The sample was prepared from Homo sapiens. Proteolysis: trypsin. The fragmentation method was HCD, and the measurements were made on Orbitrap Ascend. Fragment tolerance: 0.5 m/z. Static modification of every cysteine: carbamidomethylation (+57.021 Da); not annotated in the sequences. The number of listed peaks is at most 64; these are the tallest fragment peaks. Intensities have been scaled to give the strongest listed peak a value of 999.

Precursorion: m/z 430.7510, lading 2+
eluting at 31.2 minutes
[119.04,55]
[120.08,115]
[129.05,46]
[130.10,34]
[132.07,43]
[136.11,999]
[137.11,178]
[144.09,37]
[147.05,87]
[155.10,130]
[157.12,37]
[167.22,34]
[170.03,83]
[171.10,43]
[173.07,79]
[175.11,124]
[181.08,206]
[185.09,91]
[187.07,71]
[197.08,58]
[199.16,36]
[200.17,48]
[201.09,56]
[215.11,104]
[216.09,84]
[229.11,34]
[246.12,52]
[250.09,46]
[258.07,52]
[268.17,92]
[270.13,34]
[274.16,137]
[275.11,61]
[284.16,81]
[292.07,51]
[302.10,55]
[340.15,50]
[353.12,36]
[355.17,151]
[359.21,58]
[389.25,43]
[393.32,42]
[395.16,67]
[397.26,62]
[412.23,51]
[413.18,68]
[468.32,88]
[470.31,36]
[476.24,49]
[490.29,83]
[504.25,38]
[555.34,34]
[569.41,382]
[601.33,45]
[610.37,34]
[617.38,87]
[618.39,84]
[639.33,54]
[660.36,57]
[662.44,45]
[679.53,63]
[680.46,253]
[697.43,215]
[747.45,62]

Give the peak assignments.
mz,ion
155.10,y_1 +K[+8.0142]
268.17,y_2 +L
355.17,y_3 +S
468.32,y_4 +L
569.41,y_5 +T
697.43,y_6 +Q
292.07,b_2 +YQ
680.46,y_6-NH3
274.16,b_2-H2O

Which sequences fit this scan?
YQTLSLK[+8.0142] - 0.99

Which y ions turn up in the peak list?
y1, y2, y3, y4, y5 and y6.

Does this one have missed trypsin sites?
Missed cleavages: none.

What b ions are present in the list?
b2.

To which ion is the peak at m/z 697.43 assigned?
m/z 697.43 is y_6: the last 6 residues (QTLSLK), charge 1+.